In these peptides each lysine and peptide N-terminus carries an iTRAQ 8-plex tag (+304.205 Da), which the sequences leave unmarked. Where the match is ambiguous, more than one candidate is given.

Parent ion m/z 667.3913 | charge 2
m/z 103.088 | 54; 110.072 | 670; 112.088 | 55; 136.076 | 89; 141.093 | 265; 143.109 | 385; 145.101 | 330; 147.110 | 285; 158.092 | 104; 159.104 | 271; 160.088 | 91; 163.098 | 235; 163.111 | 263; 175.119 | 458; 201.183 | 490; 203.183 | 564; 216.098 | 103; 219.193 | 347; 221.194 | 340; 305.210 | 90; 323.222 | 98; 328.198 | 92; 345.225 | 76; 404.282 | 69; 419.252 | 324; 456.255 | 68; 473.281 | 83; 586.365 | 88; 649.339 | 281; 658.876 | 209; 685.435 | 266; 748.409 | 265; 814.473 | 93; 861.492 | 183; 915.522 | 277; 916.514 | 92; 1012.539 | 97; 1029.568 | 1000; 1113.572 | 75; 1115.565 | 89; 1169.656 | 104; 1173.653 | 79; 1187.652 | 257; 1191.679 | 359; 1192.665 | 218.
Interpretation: NTEVIQGIR [99%]
Mods: only the fixed ones
Chemical formula: C50[13C]7H100N17[15N]O18
Calculated mass: 1332.7668 Da
Share of listed intensity explained: 29%
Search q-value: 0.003
Residues the ladder does not order: G7-I8
Assignments:
- y1, 175.119
- b1, 419.252
- b3, 649.339
- y8, 915.522
- y6, 685.435
- b4, 748.409
- parent-NH3 2+, 658.876
- b5, 861.492
- y1-NH3, 158.092
- y7, 814.473
- y3-NH3, 328.198
- tag ion, 305.210
- y5, 586.365
- y4, 473.281
- y3, 345.225
- y4-NH3, 456.255
- immonium R-NH3, 112.088

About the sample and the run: Sample conditions: organism: Mus musculus; strain: C57BL/6; material: circulating small extracellular vesicles from blood; extract: ultracentrifugation-purified small extracellular vesicles, tryptic peptides; diet: control diet and high fat diet samples mixed (iTRAQ). Enzyme used for proteolysis: trypsin. The experiment used Q Exactive as its mass spectrometer.